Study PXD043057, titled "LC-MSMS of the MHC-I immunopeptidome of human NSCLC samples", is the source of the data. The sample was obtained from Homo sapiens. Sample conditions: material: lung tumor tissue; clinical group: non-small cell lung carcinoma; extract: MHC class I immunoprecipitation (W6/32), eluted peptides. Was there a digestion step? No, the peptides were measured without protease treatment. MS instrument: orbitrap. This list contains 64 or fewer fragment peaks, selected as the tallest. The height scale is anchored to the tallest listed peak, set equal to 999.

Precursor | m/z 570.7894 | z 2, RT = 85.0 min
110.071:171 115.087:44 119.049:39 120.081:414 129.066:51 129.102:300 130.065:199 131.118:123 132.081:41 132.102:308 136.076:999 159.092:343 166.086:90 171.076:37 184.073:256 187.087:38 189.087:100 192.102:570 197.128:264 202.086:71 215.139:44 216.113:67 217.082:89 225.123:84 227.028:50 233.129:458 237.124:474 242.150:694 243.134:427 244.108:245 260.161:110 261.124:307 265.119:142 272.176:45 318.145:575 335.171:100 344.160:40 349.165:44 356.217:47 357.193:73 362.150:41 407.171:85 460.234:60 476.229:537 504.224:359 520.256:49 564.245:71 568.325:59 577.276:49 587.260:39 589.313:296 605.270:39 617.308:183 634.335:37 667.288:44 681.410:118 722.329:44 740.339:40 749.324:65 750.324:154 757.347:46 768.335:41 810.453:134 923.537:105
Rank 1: YTPYGWLQL - 99%
Elemental formula: C57H77N11O14; Calculated mass: 1139.5651 Da; Precursor mass error: -0.8 ppm; Share of listed intensity explained: 46%; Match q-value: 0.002; Source protein: Homocysteine-responsive endoplasmic reticulum-resident ubiquitin-like domain member 1 protein (HERPUD1, Q15011); Species: Homo sapiens; Neutral mass: 1139.564 Da; Order not shown by the fragments: Y1-T2, P3-W6
Ions assigned: 132.10 y1+; 136.08 immonium Y; 159.09 immonium W; 237.12 a2+; 242.15 y2-H2O+; 243.13 y2-NH3+; 260.16 y2+; 265.12 b2+; 318.15 internal PYG; 344.16 b3-H2O+; 356.22 y3-NH3+; 357.19 internal GWL; 407.17 internal YGW; 504.22 internal PYGW; 520.26 internal YGWL; 564.25 b5-H2O+; 617.31 internal PYGWL; 740.34 a6+; 750.32 b6-H2O+; 768.34 b6+